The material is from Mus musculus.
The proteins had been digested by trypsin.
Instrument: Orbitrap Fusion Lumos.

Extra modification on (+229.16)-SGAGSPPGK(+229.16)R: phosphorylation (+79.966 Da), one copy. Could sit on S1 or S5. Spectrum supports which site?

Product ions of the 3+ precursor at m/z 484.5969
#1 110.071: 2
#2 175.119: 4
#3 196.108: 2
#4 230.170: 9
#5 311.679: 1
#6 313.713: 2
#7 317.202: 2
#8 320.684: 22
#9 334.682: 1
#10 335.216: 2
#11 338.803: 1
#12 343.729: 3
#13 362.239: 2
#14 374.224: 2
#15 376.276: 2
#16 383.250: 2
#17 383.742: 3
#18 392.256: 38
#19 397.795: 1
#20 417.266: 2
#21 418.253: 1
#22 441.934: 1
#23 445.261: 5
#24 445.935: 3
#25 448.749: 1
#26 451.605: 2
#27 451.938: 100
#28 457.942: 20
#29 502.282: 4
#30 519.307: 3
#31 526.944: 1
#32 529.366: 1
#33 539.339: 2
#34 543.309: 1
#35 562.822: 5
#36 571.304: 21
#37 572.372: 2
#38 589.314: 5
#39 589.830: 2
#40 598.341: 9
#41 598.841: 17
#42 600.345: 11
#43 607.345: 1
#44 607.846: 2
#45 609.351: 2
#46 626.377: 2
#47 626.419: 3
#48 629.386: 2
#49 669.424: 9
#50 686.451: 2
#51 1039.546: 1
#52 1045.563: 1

On the basis of b1 at 317.202, b3 at 445.261 and b4 at 502.282, the site that fits is S5, not S1. S5 is the site: (+229.16)-SGAGS(+79.97)PPGK(+229.16)R.

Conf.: 0.99
Peaks accounted for: 175.119 = y1 +R; 686.451 = y4 +PGK(+229.16); 343.729 = y4^2; 392.256 = y5^2 +P; 317.202 = b1 +(+229.16)-S; 374.224 = b2 +G; 445.261 = b3 +A; 502.282 = b4 +G; 572.372 = y3-NH3; 669.424 = y4-NH3; 335.216 = y4-NH3^2; 383.742 = y5-NH3^2; 519.307 = y9-H3PO4^2; 571.304 = b5-H3PO4; 417.266 = a3; 451.938 = parent-H3PO4^3; 230.170 = intact tag